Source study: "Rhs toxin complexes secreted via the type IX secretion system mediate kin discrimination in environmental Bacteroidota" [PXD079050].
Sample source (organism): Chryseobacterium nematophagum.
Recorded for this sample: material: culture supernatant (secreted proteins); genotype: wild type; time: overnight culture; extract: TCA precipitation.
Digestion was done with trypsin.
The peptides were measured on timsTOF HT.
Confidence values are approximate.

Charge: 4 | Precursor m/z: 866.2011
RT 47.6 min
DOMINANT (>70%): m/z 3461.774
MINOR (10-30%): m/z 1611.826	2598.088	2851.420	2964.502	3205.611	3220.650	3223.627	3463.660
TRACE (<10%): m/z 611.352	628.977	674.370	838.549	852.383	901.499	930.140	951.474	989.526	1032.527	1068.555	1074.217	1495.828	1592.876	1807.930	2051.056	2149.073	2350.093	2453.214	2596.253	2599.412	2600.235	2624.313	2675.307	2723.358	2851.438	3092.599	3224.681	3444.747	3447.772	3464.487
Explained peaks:
b5	611.352
y6	674.370
y8	901.499
b24^3	930.140
b17^2	989.526
y28^3	1074.217
y18	2051.056
y21	2453.214
y23	2624.313
b23	2675.307
y24	2723.358
y25	2851.420
y26	2964.502
y27	3092.599
y28	3220.650
parent	3461.774
Rank 1: LQQQIQVGNDWTNKPVKFDYSANIADEVIK
Reliability: 0.90
Mods: none
Calculated mass: 3460.7627 Da
Precursor error: +3.6 ppm
Intensity explained: 55%
Precursor neutral mass: 3460.775 Da
Stretches of unproven order: L1-Q2, G8-N9, D10-T12, N13-K17, F18-A22, A25-K30